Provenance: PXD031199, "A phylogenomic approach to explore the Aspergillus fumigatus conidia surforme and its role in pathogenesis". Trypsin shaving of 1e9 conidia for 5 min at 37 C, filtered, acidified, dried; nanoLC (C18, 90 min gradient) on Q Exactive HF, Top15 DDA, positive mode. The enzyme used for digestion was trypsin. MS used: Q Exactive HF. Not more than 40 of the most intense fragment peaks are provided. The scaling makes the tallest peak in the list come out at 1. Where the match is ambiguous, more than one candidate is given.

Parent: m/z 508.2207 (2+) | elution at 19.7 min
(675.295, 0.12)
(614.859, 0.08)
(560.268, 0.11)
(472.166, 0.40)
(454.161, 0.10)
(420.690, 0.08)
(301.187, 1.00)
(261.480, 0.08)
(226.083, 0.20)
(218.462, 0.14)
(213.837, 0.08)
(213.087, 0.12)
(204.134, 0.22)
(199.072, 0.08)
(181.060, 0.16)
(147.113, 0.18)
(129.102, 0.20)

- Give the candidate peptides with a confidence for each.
  ENPDGSDPGK
Match confidence: 99%
Other candidates: none found

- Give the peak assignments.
  129.102 y1-H2O, 147.113 y1, 204.134 y2, 213.087 int PD, 226.083 b2-H2O, 301.187 y3, 472.166 int PDGSD, 560.268 y6, 675.295 y7

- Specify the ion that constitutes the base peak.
  It is y3 at m/z 301.187: the last 3 residues (PGK), charge 1+.

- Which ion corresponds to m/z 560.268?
  m/z 560.268 = y6; the last 6 residues (GSDPGK), charge 1+.

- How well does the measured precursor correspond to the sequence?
  Since the calculated m/z is 508.2200, the error works out to +1.4 ppm.